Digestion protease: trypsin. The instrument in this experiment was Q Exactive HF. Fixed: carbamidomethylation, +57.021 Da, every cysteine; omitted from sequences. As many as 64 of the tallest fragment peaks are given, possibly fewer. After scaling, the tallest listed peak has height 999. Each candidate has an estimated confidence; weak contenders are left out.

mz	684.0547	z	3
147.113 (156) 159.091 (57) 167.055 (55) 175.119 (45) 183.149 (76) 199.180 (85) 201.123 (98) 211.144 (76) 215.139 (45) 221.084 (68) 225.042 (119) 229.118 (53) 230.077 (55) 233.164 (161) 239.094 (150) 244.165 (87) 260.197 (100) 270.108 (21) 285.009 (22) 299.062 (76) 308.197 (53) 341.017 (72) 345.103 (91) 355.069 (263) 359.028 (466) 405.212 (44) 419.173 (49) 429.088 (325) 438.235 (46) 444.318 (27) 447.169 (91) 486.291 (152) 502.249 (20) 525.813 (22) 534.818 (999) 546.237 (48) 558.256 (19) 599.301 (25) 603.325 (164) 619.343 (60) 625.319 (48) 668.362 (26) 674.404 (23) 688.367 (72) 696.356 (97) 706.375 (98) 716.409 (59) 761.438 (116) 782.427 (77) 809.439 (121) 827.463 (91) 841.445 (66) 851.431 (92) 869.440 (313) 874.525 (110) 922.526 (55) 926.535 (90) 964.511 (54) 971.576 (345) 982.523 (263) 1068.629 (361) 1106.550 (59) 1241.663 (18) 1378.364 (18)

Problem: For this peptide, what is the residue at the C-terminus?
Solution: That is lysine (K).

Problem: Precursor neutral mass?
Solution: Multiplying (m/z − 1.00728) by 3 gives a neutral mass of 2049.142 Da.

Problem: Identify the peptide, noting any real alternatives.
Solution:
- KFETLSYLPPLSTEALLK: high, 99%

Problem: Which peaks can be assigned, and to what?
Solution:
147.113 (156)[y1] 159.091 (57)[unknown] 167.055 (55)[unknown] 175.119 (45)[unknown] 183.149 (76)[int(LP-CO)] 199.180 (85)[unknown] 201.123 (98)[int(LS)] 211.144 (76)[int(LP)] 215.139 (45)[int(TL)] 221.084 (68)[unknown] 225.042 (119)[unknown] 229.118 (53)[unknown] 230.077 (55)[unknown] 233.164 (161)[unknown] 239.094 (150)[unknown] 244.165 (87)[unknown] 260.197 (100)[y2] 270.108 (21)[unknown] 285.009 (22)[unknown] 299.062 (76)[unknown] 308.197 (53)[int(LPP)] 341.017 (72)[unknown] 345.103 (91)[unknown] 355.069 (263)[unknown] 359.028 (466)[unknown] 405.212 (44)[b3] 419.173 (49)[unknown] 429.088 (325)[unknown] 438.235 (46)[unknown] 444.318 (27)[y4] 447.169 (91)[unknown] 486.291 (152)[y9++] 502.249 (20)[unknown] 525.813 (22)[y10-H2O++] 534.818 (999)[y10++] 546.237 (48)[unknown] 558.256 (19)[unknown] 599.301 (25)[int(PLSTEA)] 603.325 (164)[unknown] 619.343 (60)[b5] 625.319 (48)[int(PPLSTE)] 668.362 (26)[unknown] 674.404 (23)[y6] 688.367 (72)[b6-H2O] 696.356 (97)[unknown] 706.375 (98)[b6] 716.409 (59)[y13++] 761.438 (116)[y7] 782.427 (77)[unknown] 809.439 (121)[unknown] 827.463 (91)[unknown] 841.445 (66)[a7] 851.431 (92)[b7-H2O] 869.440 (313)[b7] 874.525 (110)[y8] 922.526 (55)[unknown] 926.535 (90)[unknown] 964.511 (54)[b8-H2O] 971.576 (345)[y9] 982.523 (263)[b8] 1068.629 (361)[y10] 1106.550 (59)[unknown] 1241.663 (18)[unknown] 1378.364 (18)[unknown]